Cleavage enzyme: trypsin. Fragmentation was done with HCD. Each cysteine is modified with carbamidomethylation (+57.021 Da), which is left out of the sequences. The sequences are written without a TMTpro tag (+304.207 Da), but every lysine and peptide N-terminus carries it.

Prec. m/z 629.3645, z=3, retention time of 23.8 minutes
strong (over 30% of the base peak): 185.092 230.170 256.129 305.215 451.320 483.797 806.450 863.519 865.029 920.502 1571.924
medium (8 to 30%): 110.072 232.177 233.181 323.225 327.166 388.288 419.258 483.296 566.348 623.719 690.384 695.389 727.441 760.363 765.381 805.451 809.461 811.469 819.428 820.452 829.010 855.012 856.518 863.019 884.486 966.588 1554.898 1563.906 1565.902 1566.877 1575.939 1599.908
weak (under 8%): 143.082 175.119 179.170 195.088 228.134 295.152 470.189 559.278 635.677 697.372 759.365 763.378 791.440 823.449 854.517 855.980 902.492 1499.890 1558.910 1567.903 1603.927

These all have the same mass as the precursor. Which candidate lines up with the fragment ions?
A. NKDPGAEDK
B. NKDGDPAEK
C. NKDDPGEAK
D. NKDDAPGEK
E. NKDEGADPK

(A)

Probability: 0.99
Ions assigned:
305.215	cleaved tag
419.258	b1+
451.320	y1+
470.189	PGAED internal
483.797	b3++
566.348	y2+
695.389	y3+
823.449	y5+
902.492	y6-H2O+
920.502	y6+
966.588	b3+